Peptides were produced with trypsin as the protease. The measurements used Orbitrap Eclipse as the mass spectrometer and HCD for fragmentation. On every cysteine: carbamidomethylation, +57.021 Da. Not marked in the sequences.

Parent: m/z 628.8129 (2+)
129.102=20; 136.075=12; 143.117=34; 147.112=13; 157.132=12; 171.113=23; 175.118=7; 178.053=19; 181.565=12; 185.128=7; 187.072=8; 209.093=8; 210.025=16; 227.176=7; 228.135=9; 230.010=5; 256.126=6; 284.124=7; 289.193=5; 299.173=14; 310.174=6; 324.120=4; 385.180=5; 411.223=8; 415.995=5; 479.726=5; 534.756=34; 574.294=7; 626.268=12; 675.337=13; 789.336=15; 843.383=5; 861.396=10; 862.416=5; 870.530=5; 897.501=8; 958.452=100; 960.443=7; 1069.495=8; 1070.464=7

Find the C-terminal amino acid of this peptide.
Lysine (K)

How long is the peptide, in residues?
Its length is 11 residues.

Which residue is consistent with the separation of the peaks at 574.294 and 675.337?
A difference of 101.043 is observed; it matches threonine (T), residue mass 101.048.

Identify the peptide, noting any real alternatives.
{"AVQPGETYTYK": "confident, 99%"}

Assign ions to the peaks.
147.112 (y1), 310.174 (y2), 411.223 (y3), 574.294 (y4), 675.337 (y5), 861.396 (y7), 958.452 (y8), 479.726 (y8++), 171.113 (b2), 299.173 (b3), 129.102 (y1-H2O), 843.383 (y7-H2O), 1069.495 (y9-NH3), 534.756 (y9-H2O++), 143.117 (a2), 187.072 (internal-GE), 228.135 (internal-VQ), 284.124 (internal-PGE), 136.075 (imm Y)

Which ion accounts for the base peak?
Assignment for m/z 958.452: y8, i.e. the last 8 residues (PGETYTYK), charge 1+.

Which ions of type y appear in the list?
y1, y2, y3, y4, y5, y7 and y8.

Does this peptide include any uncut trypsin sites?
None present.